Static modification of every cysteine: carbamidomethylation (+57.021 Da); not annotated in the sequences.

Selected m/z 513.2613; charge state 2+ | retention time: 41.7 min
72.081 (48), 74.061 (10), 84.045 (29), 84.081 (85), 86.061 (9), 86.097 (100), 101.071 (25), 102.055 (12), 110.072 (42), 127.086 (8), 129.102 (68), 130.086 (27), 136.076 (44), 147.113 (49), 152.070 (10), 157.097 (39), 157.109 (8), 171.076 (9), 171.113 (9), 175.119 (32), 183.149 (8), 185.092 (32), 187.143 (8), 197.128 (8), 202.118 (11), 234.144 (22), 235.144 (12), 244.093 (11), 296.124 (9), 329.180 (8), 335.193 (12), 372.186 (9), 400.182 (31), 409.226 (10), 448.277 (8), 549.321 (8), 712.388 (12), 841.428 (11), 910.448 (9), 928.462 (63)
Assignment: PSEYTLTSK
Posterior probability: 99%
Alternative assignments: none in contention
PTMs: none
Theoretical neutral mass: 1024.5077 Da
Bond coverage: 8 of 8
From protein: Choline transporter-like protein 1 (Slc44a1, Q6X893)
Position in protein: 145-153
Protein's organism: Mus musculus
Observed mass: 1024.508 Da
Order not shown by the fragments: none
Assigned peaks:
  86.097 imm(L/I)
  84.081 imm(K-NH3)
  129.102 y1-H2O
  928.462 y8
  147.113 y1
  136.076 imm(Y)
  157.097 a2
  185.092 b2
  84.045 imm(E-H2O)
  130.086 y1-NH3
  234.144 y2
  102.055 imm(E)
  712.388 y6
  335.193 y3
  841.428 y7
  74.061 imm(T)
  910.448 y8-H2O
  296.124 b3-H2O
  549.321 y5
  448.277 y4

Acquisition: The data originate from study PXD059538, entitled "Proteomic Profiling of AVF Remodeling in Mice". The sample derives from Mus musculus. Proteins were cut into peptides with trypsin. MS used: Q Exactive HF.